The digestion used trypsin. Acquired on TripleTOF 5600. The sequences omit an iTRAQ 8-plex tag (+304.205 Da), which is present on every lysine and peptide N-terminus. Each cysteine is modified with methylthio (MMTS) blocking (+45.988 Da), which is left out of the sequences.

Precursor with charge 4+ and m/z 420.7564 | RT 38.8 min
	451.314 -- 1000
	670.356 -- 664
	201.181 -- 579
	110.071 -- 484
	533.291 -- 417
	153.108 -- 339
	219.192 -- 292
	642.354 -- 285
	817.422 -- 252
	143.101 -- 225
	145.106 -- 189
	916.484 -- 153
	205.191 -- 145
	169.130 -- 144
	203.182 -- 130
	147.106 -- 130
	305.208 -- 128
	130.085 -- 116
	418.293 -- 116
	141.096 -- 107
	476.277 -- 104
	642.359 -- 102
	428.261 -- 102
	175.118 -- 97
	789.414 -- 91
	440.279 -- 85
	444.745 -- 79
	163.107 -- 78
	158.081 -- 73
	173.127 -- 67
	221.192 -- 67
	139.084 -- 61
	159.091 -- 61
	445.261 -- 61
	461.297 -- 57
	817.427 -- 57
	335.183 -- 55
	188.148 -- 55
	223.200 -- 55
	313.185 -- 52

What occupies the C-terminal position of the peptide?
K, that is, lysine.

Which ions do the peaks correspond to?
{"451.314": "y1 +K", "476.277": "b2 +NG", "533.291": "b3 +G", "670.356": "b4 +H", "817.427": "b5 +F", "916.484": "b6 +V", "642.359": "a4", "110.071": "imm H"}

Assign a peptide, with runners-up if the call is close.
NGGHFVISIK
ID confidence: firm, 99%
Could also be: n/a

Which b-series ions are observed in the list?
b2, b3, b4, b5 and b6.

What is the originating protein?
rRNA 2'-O-methyltransferase fibrillarin (FBL, P22087), residues 256 to 265.